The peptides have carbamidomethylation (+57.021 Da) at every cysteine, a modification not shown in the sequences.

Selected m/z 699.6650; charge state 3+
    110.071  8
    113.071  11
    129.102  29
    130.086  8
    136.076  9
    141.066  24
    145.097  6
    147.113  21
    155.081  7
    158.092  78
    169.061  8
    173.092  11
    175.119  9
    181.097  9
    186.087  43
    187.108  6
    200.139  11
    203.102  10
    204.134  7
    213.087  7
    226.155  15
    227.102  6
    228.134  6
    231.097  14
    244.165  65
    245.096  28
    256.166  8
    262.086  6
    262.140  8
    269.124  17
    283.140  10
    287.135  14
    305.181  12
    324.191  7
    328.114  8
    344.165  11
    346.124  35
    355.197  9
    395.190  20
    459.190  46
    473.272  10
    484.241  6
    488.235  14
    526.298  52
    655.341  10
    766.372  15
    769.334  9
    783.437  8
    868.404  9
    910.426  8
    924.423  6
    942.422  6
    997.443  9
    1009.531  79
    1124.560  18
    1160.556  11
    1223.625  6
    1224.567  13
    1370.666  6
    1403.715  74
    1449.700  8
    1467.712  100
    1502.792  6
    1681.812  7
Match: NATEDVPM(+15.99)VDPEKEPGQPK (prob. 0.99)
Modifications: oxidation on M8 | Molecular formula: C88H141N23O34S | Theoretical neutral mass: 2095.9732 Da | Mass error: -0.0 ppm | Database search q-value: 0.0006 | Taxon: Spodoptera frugiperda | Order taken from the database: N1-A2, D5-V6, P11-E12, P15-Q17
Ions assigned: 129.102 y1-H2O, 130.086 y1-NH3, 145.097 int(AT-CO), 147.113 y1, 155.081 int(PG), 158.092 a2, 169.061 b2-NH3, 173.092 int(AT), 186.087 b2, 203.102 int(TE-CO), 213.087 int(DP), 226.155 y2-H2O, 227.102 int(PE), 231.097 int(TE), 244.165 y2, 245.096 int(PM(+15.99)), 269.124 b3-H2O, 283.140 int(PGQ), 287.135 b3, 328.114 int(TED-H2O), 344.165 int(VPM(+15.99)), 346.124 int(TED), 355.197 y3-NH3, 459.190 int(DVPM(+15.99)), 484.241 int(PEKE), 526.298 y5, 655.341 y6, 783.437 y7, 1009.531 y9, 1124.560 y10, 1223.625 y11, 1370.666 y12, 1403.715 y13-CH4SO, 1449.700 y13-H2O, 1467.712 y13, 1502.792 y14-CH4SO, 1681.812 y15

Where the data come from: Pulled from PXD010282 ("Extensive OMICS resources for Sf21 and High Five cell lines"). Species listed for the study: Spodoptera frugiperda and Trichoplusia ni. Conditions of this sample: strain: Sf21; material: cells; extract: tryptic peptides, high pH reversed-phase prefractionated; method: MaxQuant Andromeda peak list, HCD FTMS. The peptides result from digestion with trypsin. Multiply charged fragments may be listed at their singly charged m/z, since the data were charge-deconvoluted.